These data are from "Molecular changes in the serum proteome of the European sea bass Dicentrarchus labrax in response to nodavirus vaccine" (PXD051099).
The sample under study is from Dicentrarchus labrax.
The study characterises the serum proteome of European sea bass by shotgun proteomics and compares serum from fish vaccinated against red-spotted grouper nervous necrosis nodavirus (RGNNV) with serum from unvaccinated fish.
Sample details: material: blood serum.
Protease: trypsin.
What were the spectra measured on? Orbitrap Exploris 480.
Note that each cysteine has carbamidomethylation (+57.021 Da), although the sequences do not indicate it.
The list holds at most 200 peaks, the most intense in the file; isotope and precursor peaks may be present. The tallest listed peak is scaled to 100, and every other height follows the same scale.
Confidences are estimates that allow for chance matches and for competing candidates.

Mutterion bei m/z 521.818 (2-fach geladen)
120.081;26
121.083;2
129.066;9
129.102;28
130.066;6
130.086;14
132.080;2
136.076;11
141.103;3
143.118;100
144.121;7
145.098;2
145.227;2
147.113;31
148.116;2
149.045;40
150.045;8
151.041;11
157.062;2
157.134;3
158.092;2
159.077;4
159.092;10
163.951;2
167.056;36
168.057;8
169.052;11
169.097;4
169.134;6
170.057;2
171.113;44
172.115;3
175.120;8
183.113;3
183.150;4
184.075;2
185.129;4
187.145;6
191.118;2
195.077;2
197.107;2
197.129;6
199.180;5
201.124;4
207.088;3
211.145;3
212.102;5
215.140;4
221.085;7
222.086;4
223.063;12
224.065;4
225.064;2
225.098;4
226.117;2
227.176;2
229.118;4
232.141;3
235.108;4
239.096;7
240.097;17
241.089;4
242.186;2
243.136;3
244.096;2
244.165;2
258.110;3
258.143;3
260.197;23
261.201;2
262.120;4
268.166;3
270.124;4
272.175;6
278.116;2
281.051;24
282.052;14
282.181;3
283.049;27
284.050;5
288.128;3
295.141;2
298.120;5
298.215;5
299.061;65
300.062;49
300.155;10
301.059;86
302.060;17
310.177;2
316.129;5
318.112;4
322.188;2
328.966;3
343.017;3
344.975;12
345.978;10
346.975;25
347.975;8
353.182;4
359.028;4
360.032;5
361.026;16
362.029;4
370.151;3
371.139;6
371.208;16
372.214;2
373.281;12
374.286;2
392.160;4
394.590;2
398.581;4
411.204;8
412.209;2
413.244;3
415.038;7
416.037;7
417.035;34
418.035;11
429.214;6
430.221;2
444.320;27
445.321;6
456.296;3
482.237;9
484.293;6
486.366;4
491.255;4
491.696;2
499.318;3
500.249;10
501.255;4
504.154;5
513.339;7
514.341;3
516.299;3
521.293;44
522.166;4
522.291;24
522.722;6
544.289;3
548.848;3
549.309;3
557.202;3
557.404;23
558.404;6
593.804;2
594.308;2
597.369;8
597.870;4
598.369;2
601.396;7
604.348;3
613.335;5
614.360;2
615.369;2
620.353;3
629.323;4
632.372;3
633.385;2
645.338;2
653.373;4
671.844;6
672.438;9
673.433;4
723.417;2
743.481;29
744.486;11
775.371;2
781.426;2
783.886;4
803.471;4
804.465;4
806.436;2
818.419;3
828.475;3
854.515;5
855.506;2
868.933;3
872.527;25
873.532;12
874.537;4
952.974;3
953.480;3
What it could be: {"GLEWIAIIK": 0.99}
Chemical formula: C51H83N11O12
Calculated mass: 1041.6223 Da
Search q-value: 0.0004
Neutral mass: 1041.621 Da
Order not fixed by the main ion series: G1-L2
Assigned peaks: y1-H2O = 129.102 | y1-NH3 = 130.086 | a2 = 143.118 | a2 13C = 144.121 | y1 = 147.113 | y1 13C = 148.116 | imm(W) = 159.092 | b2 = 171.113 | b2 13C = 172.115 | y2-H2O = 242.186 | y2 = 260.197 | y2 13C = 261.201 | int(IAI) = 298.215 | b3 = 300.155 | int(WIA) = 371.208 | int(WIA) 13C = 372.214 | y3 = 373.281 | y3 13C = 374.286 | int(LEW-H2O) = 411.204 | int(LEW-H2O) 13C = 412.209 | int(LEW) = 429.214 | int(LEW) 13C = 430.221 | y4 = 444.320 | y4 13C = 445.321 | int(WIAI) = 484.293 | int(EWIA) = 500.249 | int(EWIA) 13C = 501.255 | y5 = 557.404 | y5 13C = 558.404 | y6 = 743.481 | y6 13C = 744.486 | y7-H2O = 854.515 | y7-NH3 = 855.506 | y7 = 872.527 | y7 13C = 873.532 | y7 13C2 = 874.537